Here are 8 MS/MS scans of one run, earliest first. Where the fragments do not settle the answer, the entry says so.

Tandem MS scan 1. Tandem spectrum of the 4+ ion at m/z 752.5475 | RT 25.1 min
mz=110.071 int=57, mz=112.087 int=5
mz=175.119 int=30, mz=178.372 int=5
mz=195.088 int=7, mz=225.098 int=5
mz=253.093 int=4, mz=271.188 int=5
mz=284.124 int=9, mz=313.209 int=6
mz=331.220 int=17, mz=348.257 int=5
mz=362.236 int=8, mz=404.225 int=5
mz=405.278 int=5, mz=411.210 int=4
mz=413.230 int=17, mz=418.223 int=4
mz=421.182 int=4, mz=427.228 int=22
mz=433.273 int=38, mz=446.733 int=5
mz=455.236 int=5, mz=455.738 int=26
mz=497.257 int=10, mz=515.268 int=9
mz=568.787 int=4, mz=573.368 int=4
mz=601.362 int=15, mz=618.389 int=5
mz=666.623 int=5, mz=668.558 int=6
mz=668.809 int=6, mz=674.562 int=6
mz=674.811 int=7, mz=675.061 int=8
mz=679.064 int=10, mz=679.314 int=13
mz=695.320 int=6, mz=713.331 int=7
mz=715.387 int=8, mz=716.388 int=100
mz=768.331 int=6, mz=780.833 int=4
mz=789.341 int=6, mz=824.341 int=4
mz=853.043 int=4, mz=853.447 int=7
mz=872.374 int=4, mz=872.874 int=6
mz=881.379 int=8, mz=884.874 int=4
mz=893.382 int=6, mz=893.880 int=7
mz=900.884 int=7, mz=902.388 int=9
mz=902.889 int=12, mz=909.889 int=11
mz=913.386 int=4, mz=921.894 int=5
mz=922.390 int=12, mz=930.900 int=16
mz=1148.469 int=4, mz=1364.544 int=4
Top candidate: [+304.2071]-GAPADHGPEGSGGERHS[+79.9663]DT[+79.9663]DS[+79.9663]DRR
How sure: doubtful, 30%
Close rivals: [+304.2071]-GAPADHGPEGS[+79.9663]GGERHS[+79.9663]DTDS[+79.9663]DRR, doubtful, 30%; [+304.2071]-GAPADHGPEGS[+79.9663]GGERHSDT[+79.9663]DS[+79.9663]DRR, doubtful, 20%; another sequence or form, doubtful, 20%
Assignments, taking the likeliest candidate: 110.07 imm(H), 112.09 imm(R-NH3), 175.12 y(1), 195.09 int(HG), 225.10 int(DH-CO), 253.09 int(DH), 284.12 int(PAD), 313.21 y(2)-H2O, 331.22 y(2), 362.24 b(1), 405.28 a(2), 418.22 b(6)-H2O 2+, 421.18 int(PADH), 427.23 b(6) 2+, 433.27 b(2), 446.73 b(7)-H2O 2+, 455.74 b(7) 2+, 515.27 y(4)-H3PO4, 568.79 b(9) 2+, 573.37 a(4), 601.36 b(4), 716.39 b(5), 853.45 b(6)

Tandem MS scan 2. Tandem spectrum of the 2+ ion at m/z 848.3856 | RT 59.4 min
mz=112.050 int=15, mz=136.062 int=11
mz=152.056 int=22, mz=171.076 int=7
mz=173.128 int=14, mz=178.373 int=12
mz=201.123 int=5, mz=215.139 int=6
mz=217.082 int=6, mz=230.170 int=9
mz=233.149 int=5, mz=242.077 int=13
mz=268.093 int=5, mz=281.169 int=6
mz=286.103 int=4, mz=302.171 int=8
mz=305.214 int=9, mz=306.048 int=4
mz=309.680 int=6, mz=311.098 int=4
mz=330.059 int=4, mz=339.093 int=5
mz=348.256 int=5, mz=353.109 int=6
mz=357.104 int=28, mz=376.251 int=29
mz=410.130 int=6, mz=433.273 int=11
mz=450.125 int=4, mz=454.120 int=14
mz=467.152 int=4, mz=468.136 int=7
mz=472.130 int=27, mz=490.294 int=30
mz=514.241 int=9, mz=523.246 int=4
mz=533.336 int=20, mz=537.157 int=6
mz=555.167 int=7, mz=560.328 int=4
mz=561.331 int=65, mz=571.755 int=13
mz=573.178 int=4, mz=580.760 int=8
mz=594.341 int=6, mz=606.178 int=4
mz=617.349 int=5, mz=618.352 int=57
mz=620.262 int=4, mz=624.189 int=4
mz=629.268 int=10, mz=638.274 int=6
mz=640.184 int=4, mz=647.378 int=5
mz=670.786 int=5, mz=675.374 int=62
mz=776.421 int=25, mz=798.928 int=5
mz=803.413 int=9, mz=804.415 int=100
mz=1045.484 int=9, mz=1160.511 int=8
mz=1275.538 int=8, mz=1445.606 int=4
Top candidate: [+304.2071]-AGGAGGEGS[-18.0106]DDDTSLT
How sure: leaning, 75%
Close rivals: [+304.2071]-AGGAGGEGSD[-18.0106]DDTSLT, doubtful, 10%; another sequence or form, doubtful, 15%
Assignments, taking the likeliest candidate: 173.13 int(SL-CO), 201.12 int(SL), 215.14 y(2)-H2O, 217.08 int(DT), 233.15 y(2), 242.08 int(GS[-18.0106]D), 302.17 y(3)-H2O, 305.21 cleaved tag, 348.26 a(1), 357.10 int(GS[-18.0106]DD), 376.25 b(1), 433.27 b(2), 490.29 b(3), 533.34 a(4), 561.33 b(4), 618.35 b(5), 647.38 a(6), 675.37 b(6), 776.42 a(7), 804.42 b(7), 1045.48 b(10), 1160.51 b(11), 1275.54 b(12), 1445.61 b(14)-H2O

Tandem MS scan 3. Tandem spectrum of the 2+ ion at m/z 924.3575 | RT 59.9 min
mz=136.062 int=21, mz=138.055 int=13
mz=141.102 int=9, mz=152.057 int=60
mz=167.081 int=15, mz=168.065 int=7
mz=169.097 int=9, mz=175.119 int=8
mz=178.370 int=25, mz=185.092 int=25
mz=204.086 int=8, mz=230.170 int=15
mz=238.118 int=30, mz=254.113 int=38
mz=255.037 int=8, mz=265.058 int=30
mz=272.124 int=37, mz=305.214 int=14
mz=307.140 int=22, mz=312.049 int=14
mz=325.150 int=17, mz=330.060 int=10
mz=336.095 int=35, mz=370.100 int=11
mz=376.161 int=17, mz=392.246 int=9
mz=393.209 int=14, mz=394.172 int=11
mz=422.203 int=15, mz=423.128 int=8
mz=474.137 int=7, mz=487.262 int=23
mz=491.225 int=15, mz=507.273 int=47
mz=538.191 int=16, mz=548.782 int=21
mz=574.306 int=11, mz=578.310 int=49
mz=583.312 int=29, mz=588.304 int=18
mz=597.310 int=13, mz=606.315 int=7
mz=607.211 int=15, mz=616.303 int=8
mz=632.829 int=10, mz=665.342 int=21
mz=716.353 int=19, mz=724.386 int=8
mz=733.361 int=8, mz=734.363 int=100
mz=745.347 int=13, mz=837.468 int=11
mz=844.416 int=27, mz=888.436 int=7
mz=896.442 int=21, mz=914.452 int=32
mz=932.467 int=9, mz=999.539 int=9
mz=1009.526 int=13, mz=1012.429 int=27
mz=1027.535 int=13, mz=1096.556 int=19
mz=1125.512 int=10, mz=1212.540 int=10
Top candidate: [+304.2071]-SDASS[+79.9663]PTIS[+79.9663]PASS[+79.9663]P
How sure: fairly confident, 95%
Close rivals: nothing close
Assignments: 185.09 y(2)-H3PO4, 265.06 y(2)-H2O, 272.12 y(3)-H3PO4, 305.21 cleaved tag, 336.10 int(S[+79.9663]PA), 370.10 y(3), 392.25 b(1), 423.13 y(4)-H2O, 507.27 b(2), 538.19 y(5), 578.31 b(3), 607.21 y(6)-H3PO4, 665.34 b(4), 734.36 b(5)-H3PO4, 932.47 b(7)-H3PO4, 1012.43 b(7)-H2O, 1125.51 b(8)-H2O, 1212.54 b(9)-H3PO4

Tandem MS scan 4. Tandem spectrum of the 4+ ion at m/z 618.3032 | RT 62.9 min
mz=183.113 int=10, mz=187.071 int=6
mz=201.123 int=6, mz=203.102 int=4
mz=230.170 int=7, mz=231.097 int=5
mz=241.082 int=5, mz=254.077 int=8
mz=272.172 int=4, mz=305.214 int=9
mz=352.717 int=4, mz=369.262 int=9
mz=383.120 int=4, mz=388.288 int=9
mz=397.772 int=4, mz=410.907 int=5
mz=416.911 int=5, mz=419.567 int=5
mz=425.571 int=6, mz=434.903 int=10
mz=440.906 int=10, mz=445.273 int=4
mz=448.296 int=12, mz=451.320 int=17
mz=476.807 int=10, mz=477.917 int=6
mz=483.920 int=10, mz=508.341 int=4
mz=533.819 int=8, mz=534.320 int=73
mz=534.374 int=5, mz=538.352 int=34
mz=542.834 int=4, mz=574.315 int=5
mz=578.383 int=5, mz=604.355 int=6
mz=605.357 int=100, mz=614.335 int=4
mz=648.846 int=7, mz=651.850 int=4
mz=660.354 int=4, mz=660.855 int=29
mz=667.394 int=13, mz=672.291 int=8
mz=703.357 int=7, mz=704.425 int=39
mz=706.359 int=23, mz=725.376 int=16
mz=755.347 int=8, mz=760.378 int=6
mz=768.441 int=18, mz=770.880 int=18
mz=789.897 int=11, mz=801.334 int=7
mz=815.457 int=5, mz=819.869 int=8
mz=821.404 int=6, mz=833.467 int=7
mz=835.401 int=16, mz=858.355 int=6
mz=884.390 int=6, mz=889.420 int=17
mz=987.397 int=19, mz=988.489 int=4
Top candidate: [+304.2071]-RTT[+79.9663]PRTHPAVS[+79.9663]PS[+79.9663]SK[+304.2071]
How sure: doubtful, 10%
Close rivals: [+304.2071]-RT[+79.9663]T[+79.9663]PRTHPAVSPS[+79.9663]SK[+304.2071], doubtful, 5%; [+304.2071]-RTTPRT[+79.9663]HPAVS[+79.9663]PS[+79.9663]SK[+304.2071], doubtful, 5%; another sequence or form, leaning, 80%
Assignments, taking the likeliest candidate: 305.21 cleaved tag, 352.72 y(4)-H3PO4 2+, 451.32 y(1), 534.37 a(2), 538.35 y(2), 704.43 y(4)-H3PO4, 725.38 b(3)-H2O

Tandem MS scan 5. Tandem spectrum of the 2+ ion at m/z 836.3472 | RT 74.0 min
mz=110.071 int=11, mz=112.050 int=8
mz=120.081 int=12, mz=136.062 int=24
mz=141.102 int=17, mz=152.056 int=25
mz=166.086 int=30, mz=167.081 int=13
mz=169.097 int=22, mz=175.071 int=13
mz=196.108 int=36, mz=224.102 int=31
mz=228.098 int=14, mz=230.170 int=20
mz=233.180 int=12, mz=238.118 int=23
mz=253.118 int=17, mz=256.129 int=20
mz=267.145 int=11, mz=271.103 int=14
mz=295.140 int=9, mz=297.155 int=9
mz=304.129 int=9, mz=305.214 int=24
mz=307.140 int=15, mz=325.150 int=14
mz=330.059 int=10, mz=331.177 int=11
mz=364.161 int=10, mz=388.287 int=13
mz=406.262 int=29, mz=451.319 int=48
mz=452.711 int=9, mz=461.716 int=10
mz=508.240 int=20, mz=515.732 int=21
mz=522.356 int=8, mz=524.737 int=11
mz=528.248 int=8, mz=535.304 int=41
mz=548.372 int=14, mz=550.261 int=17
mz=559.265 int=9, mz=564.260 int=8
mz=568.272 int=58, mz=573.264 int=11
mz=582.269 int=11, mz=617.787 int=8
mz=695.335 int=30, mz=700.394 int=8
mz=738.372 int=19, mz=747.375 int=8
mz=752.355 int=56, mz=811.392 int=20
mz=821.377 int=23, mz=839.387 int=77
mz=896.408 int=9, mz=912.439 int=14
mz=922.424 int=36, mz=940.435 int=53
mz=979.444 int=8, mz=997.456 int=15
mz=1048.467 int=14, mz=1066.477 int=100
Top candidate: [+304.2071]-TEC[+57.0215]GSTGS[+79.9663]PASSF
How sure: confident, 99%
Close rivals: nothing close
Assignments: 120.08 imm(F), 141.10 int(PA-CO), 166.09 y(1), 169.10 int(PA), 175.07 int(SS), 238.12 int(PAS-H2O), 253.12 y(2), 256.13 int(PAS), 305.21 cleaved tag, 406.26 b(1), 508.24 y(5), 535.30 b(2), 695.34 b(3), 752.36 b(4), 811.39 a(5), 821.38 b(5)-H2O, 839.39 b(5), 912.44 a(6), 922.42 b(6)-H2O, 940.44 b(6), 979.44 b(7)-H2O, 997.46 b(7), 1066.48 b(8)-H3PO4

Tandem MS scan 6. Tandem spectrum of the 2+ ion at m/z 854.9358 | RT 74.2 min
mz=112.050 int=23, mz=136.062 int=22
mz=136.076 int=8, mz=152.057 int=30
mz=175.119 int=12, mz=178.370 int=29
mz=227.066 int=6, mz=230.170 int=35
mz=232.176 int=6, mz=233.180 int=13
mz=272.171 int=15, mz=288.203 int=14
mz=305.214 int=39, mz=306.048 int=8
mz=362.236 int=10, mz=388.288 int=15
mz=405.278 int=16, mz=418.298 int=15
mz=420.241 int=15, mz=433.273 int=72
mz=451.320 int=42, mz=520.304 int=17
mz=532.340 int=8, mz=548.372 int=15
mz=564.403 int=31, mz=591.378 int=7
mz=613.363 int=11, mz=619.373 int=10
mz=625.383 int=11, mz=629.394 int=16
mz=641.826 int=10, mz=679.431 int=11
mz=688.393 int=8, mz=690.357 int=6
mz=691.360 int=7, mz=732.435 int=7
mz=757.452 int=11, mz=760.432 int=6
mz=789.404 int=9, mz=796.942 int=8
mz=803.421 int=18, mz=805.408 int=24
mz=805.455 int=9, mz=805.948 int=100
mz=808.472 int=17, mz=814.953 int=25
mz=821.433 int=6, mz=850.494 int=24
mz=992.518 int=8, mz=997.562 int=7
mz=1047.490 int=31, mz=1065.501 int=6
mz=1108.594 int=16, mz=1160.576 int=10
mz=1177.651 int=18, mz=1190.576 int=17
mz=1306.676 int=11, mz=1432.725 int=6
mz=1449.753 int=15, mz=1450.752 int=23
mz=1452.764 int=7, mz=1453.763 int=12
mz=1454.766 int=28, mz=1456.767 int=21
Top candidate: [+304.2071]-GASVS[+79.9663]DEDLK[+304.2071]
How sure: confident, 99%
Close rivals: nothing close
Assignments: 305.21 cleaved tag, 362.24 b(1), 405.28 a(2), 433.27 b(2), 451.32 y(1), 520.30 b(3), 564.40 y(2), 591.38 a(4), 619.37 b(4), 679.43 y(3), 688.39 b(5)-H3PO4, 803.42 b(6)-H3PO4, 805.95 precursor-H3PO4 2+, 808.47 y(4), 992.52 y(6)-H3PO4, 1047.49 b(8)-H3PO4, 1160.58 b(9)-H3PO4

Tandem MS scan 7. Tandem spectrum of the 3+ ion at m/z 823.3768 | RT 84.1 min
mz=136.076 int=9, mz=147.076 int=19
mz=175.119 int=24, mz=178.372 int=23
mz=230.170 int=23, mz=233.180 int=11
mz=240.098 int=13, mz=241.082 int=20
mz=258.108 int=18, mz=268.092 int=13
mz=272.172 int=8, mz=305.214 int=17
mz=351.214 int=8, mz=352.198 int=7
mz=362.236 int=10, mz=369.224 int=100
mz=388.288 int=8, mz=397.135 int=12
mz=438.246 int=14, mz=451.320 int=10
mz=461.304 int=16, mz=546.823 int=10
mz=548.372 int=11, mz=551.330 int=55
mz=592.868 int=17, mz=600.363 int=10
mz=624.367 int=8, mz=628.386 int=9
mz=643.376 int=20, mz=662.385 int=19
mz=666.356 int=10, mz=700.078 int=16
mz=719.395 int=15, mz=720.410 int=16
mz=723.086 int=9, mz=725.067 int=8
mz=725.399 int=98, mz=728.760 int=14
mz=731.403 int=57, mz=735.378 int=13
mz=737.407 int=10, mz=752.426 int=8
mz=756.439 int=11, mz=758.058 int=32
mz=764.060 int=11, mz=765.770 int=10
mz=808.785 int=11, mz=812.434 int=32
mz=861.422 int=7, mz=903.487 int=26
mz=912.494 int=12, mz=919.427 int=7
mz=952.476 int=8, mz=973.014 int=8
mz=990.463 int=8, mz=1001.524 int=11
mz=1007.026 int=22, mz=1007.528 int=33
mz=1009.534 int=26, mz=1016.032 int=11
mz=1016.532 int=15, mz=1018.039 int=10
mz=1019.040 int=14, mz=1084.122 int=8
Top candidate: [+304.2071]-GVYQK[+304.2071]AS[+79.9663]DS[+79.9663]DLS[+79.9663]PPR
How sure: fairly confident, 95%
Close rivals: nothing close
Assignments: 136.08 imm(Y), 175.12 y(1), 272.17 y(2), 305.21 cleaved tag, 351.21 y(3)-H2O, 352.20 y(3)-NH3, 362.24 b(1), 369.22 y(3), 438.25 y(4)-H3PO4, 461.30 b(2), 551.33 y(5)-H3PO4, 592.87 b(5) 2+, 624.37 b(3), 628.39 b(6) 2+, 666.36 y(6)-H3PO4, 720.41 b(8)-H3PO4 2+, 752.43 b(4), 861.42 b(10)-H3PO4 2+

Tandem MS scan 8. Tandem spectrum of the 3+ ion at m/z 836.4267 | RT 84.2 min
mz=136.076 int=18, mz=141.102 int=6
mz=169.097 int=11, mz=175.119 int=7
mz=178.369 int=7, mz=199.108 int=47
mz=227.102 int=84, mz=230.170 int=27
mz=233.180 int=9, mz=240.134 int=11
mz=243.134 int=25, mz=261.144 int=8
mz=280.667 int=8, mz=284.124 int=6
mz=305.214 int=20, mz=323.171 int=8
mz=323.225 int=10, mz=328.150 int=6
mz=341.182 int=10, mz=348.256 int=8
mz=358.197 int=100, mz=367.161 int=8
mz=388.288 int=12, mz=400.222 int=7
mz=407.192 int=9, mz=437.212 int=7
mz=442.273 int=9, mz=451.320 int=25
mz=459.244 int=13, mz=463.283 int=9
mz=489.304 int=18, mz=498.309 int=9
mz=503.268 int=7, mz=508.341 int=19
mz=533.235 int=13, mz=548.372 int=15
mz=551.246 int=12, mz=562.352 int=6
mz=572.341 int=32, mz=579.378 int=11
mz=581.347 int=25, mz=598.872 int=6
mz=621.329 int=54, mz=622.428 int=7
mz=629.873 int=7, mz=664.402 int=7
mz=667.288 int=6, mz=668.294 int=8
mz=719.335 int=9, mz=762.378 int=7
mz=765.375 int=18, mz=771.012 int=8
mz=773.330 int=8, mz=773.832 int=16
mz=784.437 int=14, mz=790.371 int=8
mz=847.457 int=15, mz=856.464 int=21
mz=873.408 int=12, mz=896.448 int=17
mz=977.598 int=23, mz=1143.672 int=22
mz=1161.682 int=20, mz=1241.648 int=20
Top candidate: [+304.2071]-GNK[+304.2071]S[+79.9663]PSPPPDGSPAATPEI
How sure: leaning, 80%
Close rivals: [+304.2071]-GNK[+304.2071]SPS[+79.9663]PPPDGSPAATPEI, doubtful, 10%
Assignments, taking the likeliest candidate: 240.13 int(PAA), 243.13 y(2)-H2O, 261.14 y(2), 305.21 cleaved tag, 328.15 int(TPE), 341.18 int(PAAT), 358.20 y(3), 367.16 int(PPDG), 407.19 int(PPPD), 459.24 y(4), 489.30 b(4)-H3PO4 2+, 551.25 int(PPPDGS), 581.35 b(6)-H3PO4 2+, 621.33 b(6)-H2O 2+, 629.87 b(7)-H3PO4 2+, 784.44 b(10)-H3PO4 2+, 856.46 b(12)-H3PO4 2+, 896.45 b(12)-H2O 2+, 977.60 b(4)-H3PO4, 1161.68 b(6)-H3PO4, 1241.65 b(6)-H2O

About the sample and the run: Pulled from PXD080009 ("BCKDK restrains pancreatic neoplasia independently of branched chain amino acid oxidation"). This one is from Mus musculus. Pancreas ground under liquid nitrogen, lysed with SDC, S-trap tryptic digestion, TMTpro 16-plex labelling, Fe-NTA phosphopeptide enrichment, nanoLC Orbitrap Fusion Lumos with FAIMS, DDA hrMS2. Conditions of this sample: material: pancreas tissue; extract: phosphopeptide enrichment (Fe-NTA). Peptides were produced with trypsin as the protease. The measurements used Orbitrap Fusion Lumos as the mass spectrometer and HCD for fragmentation.